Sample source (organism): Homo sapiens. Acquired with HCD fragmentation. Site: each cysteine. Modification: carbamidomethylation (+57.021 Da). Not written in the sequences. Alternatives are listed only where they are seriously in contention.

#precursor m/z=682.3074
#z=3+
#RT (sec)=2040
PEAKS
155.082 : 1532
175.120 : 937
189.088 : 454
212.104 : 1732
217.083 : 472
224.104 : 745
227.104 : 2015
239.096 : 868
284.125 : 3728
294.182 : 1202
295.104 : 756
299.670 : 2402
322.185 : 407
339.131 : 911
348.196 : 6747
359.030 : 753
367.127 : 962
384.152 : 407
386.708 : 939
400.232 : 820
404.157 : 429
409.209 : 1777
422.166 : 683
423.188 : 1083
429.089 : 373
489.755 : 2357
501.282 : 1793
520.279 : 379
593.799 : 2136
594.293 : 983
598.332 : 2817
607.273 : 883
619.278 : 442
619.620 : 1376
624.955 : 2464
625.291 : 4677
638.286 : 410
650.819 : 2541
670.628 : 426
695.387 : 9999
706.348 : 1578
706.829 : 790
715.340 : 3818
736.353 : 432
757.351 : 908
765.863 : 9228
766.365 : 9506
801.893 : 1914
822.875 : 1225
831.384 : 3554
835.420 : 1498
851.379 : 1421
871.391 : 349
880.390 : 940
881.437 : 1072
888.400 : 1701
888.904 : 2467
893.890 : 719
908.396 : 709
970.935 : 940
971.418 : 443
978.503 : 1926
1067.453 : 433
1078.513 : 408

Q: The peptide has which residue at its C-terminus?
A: Arginine, symbol R.

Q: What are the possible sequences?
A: DGPNMTENGLEDESRPQR
Confidence in the match: 99%

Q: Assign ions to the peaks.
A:
y1	175.12
y3	400.23
y5^2	322.19
y6^2	386.71
y10^2	593.80
y11^2	650.82
y12^2	715.34
y13^2	765.86
y14^2	831.38
y15^2	888.40
y16^3	624.96
b4	384.15
y12-NH3^2	706.83
y13-NH3^2	757.35
y14-NH3^2	822.88
b4-NH3	367.13
y16^3+i	625.29
y13^2+i	766.37
y15^2+i	888.90